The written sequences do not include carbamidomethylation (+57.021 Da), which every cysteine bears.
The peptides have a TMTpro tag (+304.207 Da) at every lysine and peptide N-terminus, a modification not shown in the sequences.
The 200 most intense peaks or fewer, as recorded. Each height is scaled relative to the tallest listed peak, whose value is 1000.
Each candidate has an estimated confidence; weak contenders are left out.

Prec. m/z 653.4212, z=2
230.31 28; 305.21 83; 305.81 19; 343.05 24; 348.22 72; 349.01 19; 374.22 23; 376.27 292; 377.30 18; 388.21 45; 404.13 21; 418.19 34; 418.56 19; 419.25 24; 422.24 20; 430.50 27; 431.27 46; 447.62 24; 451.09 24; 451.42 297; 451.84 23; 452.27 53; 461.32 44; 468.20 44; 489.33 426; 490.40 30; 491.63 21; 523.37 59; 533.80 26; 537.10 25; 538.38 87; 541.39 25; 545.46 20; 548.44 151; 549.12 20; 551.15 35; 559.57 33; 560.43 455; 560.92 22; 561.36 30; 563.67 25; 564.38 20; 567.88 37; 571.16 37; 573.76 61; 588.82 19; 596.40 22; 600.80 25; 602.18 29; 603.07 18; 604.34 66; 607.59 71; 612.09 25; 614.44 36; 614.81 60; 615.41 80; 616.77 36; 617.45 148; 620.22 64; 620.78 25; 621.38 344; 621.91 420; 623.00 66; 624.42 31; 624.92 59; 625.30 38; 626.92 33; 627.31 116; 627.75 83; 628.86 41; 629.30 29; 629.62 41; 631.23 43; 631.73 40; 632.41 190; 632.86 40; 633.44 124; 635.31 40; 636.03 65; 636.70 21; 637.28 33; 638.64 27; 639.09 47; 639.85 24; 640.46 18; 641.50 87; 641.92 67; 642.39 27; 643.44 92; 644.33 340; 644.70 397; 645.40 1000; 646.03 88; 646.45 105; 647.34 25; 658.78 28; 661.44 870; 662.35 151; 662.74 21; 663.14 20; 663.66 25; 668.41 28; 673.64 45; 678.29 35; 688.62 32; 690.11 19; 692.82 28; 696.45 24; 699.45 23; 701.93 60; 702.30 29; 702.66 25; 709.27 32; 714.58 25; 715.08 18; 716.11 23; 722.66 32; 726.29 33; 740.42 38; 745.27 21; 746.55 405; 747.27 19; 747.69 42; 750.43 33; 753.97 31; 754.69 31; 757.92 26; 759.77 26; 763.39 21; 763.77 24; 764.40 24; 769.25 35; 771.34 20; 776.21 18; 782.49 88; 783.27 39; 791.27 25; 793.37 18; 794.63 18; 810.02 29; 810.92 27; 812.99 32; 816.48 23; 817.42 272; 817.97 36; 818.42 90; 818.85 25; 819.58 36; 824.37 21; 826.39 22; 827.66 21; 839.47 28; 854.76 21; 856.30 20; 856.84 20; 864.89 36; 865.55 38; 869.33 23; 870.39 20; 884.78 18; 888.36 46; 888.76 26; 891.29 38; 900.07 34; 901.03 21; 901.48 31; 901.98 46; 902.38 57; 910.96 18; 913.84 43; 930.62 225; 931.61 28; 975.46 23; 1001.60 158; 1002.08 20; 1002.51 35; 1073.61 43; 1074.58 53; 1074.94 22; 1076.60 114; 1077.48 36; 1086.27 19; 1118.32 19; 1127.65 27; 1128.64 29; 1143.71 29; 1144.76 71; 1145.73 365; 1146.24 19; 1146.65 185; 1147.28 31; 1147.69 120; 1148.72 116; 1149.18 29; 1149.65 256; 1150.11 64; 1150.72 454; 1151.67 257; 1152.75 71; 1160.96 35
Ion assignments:
mz,ion
451.42,y1 +K
548.44,y2 +P
645.40,y3 +P
746.55,y4 +T
817.42,y5 +A
930.62,y6 +L
376.27,b1 +A
489.33,b2 +L
560.43,b3 +A
661.44,b4 +T
643.44,b4-H2O
461.32,a2
644.70,precursor-H2O++
377.30,b1 isotope
490.40,b2 isotope
662.35,b4 isotope
931.61,y6 isotope
Likeliest peptide: ALATPPK
Confidence in the match: 99%
Elemental formula: C48[13C]14H106N10[15N]4O15; Calculated mass: 1304.8313 Da; Mass error: -2.7 ppm; Source protein: PDZ and LIM domain protein 2 (PDLIM2, Q96JY6); Location: 276-282; Organism: Homo sapiens; Stretches of unproven order: none

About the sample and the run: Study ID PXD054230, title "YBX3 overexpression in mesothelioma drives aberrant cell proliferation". The sample was taken from Homo sapiens. Sample conditions: material: cultured cells; mixed conditions: mesothelioma patient-derived cell lines 7T, 8T, 13T and healthy primary control cells. The protein sample was treated with trypsin for digestion. Acquisition details: instrument Orbitrap Fusion Lumos, fragmentation CID. Fragments were measured at unit resolution, so match them within 0.5 m/z.